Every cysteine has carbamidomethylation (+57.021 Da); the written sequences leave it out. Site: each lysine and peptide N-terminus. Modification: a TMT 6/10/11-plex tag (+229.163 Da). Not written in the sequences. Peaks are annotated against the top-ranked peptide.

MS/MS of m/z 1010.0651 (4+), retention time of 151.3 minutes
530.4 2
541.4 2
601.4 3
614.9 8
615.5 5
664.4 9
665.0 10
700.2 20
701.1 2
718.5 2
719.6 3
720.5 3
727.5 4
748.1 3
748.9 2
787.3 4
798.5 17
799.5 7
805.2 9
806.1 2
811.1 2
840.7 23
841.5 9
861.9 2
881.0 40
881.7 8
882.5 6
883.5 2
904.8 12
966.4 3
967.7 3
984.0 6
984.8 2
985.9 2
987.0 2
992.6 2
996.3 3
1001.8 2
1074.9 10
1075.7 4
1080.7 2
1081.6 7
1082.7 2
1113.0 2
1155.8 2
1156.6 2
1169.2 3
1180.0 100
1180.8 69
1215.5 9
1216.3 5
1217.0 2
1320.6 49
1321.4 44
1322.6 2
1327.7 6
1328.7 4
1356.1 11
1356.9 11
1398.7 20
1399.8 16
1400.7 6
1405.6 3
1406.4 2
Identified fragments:
1074.9 y20^2
1180.0 y22^2 +PL
1215.5 y23^2 +A
1320.6 y25^2 +PL
881.0 y25^3
1356.1 y26^2 +A
727.5 b5
798.5 b6 +A
966.4 b8 +PA
1081.6 b9 +D
614.9 b10^2 +F
1327.7 b11 +V
664.4 b11^2
1398.7 b12 +A
700.2 b12^2
840.7 b15^2 +PLA
967.7 y9-18
1328.7 b11 iso1
1399.8 b12 iso1
Best candidate: SEPALAPADFVAPLAPLPIPSNLFVPTPVSSVRPQGR [90%]
Elemental formula: C184[13C]4H299N46[15N]O51; Theoretical neutral mass: 4036.2353 Da; Precursor error: -1.0 ppm; Intensity explained: 56%; Bonds covered: 10 of 36; Protein match: Isoform 5 of Protein transport protein Sec16A (SEC16A, O15027-5); Measured neutral mass: 4036.231 Da

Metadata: This one is from Homo sapiens. The peptides result from digestion with trypsin. Acquired on Orbitrap Fusion Lumos with CID. Fragments were measured at unit resolution, so match them within 0.5 m/z.